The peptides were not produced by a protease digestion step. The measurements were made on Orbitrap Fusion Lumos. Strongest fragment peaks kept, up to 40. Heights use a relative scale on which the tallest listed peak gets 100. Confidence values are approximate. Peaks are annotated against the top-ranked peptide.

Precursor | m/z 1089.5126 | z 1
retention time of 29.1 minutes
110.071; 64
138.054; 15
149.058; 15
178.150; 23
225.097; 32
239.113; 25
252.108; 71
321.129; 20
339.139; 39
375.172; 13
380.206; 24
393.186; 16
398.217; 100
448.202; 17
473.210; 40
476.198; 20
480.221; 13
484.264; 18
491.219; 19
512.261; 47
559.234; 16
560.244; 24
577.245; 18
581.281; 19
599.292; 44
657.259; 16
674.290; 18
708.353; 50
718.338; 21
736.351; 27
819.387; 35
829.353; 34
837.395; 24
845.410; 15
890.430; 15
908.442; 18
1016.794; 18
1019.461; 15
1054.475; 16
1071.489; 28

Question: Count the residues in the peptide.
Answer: Its length is 9 residues.

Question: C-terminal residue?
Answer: Tyrosine, written Y.

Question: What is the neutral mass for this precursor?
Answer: The expression (m/z − 1.00728) × 1 evaluates to 1088.505 Da.

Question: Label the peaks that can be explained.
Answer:
491.22,y4
829.35,y7
398.22,b3
512.26,b4
599.29,b5
736.35,b6
837.40,b7
908.44,b8
473.21,y4-H2O
560.24,y5-H2O
674.29,y6-H2O
581.28,b5-H2O
718.34,b6-H2O
819.39,b7-H2O
890.43,b8-H2O
484.26,a4
708.35,a6
1071.49,precursor-H2O
225.10,int SH
239.11,int HT
252.11,int HN
321.13,int HNS-H2O
339.14,int HNS
476.20,int HNSH
110.07,imm. H

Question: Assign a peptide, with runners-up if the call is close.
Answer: FIHNSHTAY
P(correct): 99%

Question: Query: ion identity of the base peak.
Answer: m/z 398.217 corresponds to b3, i.e. the first 3 residues (FIH), charge 1+.